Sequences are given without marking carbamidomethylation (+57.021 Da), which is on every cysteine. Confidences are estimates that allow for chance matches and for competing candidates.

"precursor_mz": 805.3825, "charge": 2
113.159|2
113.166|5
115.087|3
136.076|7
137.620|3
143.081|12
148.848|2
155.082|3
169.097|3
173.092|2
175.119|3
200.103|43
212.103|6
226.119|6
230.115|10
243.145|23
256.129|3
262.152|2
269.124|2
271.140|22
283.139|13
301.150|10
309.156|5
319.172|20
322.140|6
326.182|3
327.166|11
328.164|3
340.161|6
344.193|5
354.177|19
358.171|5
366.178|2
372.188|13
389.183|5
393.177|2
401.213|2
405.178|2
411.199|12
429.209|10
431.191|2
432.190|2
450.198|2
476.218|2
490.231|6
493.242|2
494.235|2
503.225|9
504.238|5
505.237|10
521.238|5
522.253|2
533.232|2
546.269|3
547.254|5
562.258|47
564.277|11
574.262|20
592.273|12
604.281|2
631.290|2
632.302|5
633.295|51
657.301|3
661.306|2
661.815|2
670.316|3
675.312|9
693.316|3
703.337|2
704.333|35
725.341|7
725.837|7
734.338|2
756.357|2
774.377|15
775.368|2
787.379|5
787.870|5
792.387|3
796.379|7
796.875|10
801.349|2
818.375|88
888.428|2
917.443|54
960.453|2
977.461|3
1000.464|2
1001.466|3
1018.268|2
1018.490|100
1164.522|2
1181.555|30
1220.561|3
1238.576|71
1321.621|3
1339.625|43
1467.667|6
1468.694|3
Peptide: AAGATGYTVNAAGGEGSR [near certain]
Calculated mass: 1608.7492 Da; Precursor mass error: +0.8 ppm; Measured neutral mass: 1608.750 Da
Peak annotations:
* 115.087 = a2
* 136.076 = imm(Y)
* 143.081 = b2
* 155.082 = internal AT-H2O
* 173.092 = internal AT
* 175.119 = y1
* 200.103 = b3
* 212.103 = internal GAT-H2O
* 230.115 = internal GAT
* 243.145 = a4
* 262.152 = y2
* 271.140 = b4
* 301.150 = internal AGAT
* 319.172 = y3
* 322.140 = internal TGY
* 344.193 = a5
* 354.177 = b5-H2O
* 372.188 = b5
* 393.177 = internal ATGY
* 401.213 = a6
* 411.199 = b6-H2O
* 429.209 = b6
* 431.191 = y4-NH3
* 505.237 = y5
* 562.258 = y6
* 564.277 = a7
* 574.262 = b7-H2O
* 592.273 = b7
* 633.295 = y7
* 661.306 = y14-H2O 2+
* 670.316 = y14 2+
* 675.312 = b8-H2O
* 693.316 = b8
* 704.333 = y8
* 725.341 = y16-H2O 2+
* 725.837 = y16-NH3 2+
* 734.338 = y16 2+
* 774.377 = b9-H2O
* 792.387 = b9
* 796.379 = prec-H2O 2+
* 796.875 = prec-NH3 2+
* 801.349 = y9-NH3
* 818.375 = y9
* 888.428 = b10-H2O
* 917.443 = y10
* 977.461 = b11
* 1001.466 = y11-NH3
* 1018.490 = y11
* 1164.522 = y12-NH3
* 1181.555 = y12
* 1220.561 = y13-H2O
* 1238.576 = y13
* 1321.621 = y14-H2O
* 1339.625 = y14

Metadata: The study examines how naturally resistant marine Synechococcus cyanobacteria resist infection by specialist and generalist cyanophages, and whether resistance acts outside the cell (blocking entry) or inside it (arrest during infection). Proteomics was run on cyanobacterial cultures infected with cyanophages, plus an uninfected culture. Experimental condition: organism: Synechococcus; treatment: cyanophage infection. The protein sample was treated with trypsin for digestion. Acquisition: HCD on Q Exactive.